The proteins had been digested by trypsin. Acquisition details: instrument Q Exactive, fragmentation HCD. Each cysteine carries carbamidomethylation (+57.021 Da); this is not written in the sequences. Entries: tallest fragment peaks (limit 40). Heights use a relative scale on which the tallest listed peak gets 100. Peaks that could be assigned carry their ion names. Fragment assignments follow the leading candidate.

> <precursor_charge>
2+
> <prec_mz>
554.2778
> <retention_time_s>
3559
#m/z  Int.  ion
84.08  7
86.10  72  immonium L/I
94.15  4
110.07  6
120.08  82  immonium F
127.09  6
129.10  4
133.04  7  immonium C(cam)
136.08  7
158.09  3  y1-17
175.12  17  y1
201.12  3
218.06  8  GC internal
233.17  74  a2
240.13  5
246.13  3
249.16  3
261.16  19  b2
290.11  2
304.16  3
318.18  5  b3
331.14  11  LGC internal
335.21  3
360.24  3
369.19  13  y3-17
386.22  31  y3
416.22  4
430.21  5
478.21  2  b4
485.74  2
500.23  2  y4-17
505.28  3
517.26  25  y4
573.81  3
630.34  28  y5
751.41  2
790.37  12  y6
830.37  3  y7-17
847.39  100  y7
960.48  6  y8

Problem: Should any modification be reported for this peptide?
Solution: No, nothing to report.

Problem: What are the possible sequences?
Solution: FLGCIMPNR
Probability: 99%

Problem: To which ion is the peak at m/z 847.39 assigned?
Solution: Ion y7 is the peak at m/z 847.39: the last 7 residues (GCIMPNR), charge 1+.

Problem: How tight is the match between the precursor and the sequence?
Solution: The error is +4.1 ppm relative to the theoretical m/z of 554.2755.

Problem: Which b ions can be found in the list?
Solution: b2, b3 and b4.